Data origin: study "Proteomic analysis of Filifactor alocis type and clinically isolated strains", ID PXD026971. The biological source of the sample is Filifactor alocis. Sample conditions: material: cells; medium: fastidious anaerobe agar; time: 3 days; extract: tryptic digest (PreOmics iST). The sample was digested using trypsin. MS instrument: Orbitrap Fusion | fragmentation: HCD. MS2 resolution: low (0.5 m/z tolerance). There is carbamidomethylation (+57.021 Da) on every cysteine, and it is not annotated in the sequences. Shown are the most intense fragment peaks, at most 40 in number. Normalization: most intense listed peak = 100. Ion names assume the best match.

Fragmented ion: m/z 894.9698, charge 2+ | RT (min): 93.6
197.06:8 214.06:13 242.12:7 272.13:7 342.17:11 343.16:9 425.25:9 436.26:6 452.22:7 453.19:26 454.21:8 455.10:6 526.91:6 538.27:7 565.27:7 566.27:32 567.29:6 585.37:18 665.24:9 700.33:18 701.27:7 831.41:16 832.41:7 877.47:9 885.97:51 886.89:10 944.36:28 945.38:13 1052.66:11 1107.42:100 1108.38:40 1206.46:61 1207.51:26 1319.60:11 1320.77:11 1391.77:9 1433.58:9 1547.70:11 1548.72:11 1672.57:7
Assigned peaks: a2 = 214.06, b2 = 242.12, y2 = 272.13, y3 = 343.16, b4-H2O = 452.22, b4-NH3 = 453.19, b4-NH3 iso1 = 454.21, b5-H2O = 565.27, b5-NH3 = 566.27, y5 = 585.37, b6-NH3 = 665.24, y6 = 700.33, y6 iso1 = 701.27, y7 = 831.41, y7 iso1 = 832.41, p-H2O^2 = 885.97, y8 = 944.36, y8 iso1 = 945.38, y9 = 1107.42, y9 iso1 = 1108.38, y10 = 1206.46, y10 iso1 = 1207.51, y11 = 1319.60, y11 iso1 = 1320.77, y12 = 1433.58, y13 = 1547.70, y13 iso1 = 1548.72
Potential peptides:
1. QLNNLVYLMDIEAPR | 99%
Modified residues: none; Molecular formula: C79H129N21O24S; Theoretical neutral mass: 1787.9240 Da; Error: +0.6 ppm; Explained intensity: 84%; Protein: Ferredoxin--NADP+ reductase, subunit alpha (HMPREF0389_00043, D6GR39); Residues: 10-24; Protein's organism: Filifactor alocis; Precursor neutral mass: 1787.925 Da